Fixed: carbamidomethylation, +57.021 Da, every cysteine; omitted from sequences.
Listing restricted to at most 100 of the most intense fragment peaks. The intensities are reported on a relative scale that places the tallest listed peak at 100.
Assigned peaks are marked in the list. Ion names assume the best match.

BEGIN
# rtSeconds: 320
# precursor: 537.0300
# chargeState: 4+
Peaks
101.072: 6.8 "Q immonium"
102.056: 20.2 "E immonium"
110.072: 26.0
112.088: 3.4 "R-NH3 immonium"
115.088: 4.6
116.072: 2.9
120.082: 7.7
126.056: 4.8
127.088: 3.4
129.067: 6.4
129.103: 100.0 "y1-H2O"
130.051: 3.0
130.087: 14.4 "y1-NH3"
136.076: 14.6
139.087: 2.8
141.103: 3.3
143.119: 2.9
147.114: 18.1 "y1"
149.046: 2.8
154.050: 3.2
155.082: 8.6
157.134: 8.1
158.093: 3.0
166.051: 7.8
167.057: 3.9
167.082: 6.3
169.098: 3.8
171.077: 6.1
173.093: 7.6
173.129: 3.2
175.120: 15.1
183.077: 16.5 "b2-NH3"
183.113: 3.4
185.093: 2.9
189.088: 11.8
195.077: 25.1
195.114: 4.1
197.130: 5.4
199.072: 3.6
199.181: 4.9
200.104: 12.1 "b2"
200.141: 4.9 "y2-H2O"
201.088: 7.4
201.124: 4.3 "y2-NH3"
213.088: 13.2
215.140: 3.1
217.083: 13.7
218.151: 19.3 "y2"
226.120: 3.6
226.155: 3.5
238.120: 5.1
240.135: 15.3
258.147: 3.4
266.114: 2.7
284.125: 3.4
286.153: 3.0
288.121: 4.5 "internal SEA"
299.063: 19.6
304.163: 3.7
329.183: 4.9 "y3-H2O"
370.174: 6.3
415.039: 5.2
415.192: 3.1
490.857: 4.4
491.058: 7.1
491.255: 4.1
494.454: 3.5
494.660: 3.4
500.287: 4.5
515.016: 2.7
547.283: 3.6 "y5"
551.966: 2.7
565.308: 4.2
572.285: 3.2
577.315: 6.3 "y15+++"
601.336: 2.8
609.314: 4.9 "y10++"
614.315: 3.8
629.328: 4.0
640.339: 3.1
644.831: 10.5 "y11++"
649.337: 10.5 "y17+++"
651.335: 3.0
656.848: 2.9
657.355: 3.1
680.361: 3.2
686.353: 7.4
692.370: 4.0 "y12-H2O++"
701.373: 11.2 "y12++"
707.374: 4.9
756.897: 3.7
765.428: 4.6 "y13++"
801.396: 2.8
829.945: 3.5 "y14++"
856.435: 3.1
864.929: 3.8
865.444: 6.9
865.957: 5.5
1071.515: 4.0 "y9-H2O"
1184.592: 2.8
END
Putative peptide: AQSEAEKLAKERQEAEEAK (90%)
Mods: none
Formula: C88H149N27O35
Calculated monoisotopic mass: 2144.0709 Da
Mass error: +9.3 ppm
Protein match: Moesin (MSN, P26038)
Neutral mass: 2144.091 Da
Order taken from the database: A1-Q2, S3-E4, K10-E14, A15-E17

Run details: Species: Homo sapiens. Recorded for this sample: material: peripheral blood mononuclear cells; treatment: untreated control; extract: cytoplasmic proteins; method: LC-MS/MS, Q Exactive. Digestion of the proteins employed trypsin. The peptide ions were fragmented by HCD.